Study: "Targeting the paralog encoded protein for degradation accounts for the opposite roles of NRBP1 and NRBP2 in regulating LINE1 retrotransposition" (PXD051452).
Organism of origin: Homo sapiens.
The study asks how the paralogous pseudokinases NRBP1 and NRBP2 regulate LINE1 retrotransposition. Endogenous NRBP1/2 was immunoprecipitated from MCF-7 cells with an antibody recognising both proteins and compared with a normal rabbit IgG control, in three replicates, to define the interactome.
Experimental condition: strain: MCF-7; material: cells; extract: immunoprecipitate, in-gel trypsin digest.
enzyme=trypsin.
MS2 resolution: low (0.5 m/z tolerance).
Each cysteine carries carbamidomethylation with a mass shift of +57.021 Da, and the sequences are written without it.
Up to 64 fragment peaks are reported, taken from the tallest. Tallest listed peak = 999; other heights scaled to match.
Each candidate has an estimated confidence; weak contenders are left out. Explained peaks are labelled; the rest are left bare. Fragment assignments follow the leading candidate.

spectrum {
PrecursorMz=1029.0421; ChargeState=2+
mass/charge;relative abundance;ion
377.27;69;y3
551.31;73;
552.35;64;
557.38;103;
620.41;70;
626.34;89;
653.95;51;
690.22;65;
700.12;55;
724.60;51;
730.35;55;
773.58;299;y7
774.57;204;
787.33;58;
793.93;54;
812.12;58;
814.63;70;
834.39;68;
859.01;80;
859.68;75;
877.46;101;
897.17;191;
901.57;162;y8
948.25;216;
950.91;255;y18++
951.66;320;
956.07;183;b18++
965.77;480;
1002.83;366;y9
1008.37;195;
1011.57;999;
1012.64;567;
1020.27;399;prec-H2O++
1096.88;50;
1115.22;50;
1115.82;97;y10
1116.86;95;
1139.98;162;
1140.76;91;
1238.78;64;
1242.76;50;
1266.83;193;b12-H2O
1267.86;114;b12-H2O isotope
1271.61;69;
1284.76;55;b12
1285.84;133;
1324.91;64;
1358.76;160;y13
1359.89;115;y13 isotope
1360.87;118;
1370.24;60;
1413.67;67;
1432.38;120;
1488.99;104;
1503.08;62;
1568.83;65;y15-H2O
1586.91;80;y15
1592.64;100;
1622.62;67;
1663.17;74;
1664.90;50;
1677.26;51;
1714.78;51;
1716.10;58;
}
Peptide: [+42.0106]-DGQKVESGVLTKPVEAETK
Reliability: moderate, 80%
Precursor neutral mass: 2056.070 Da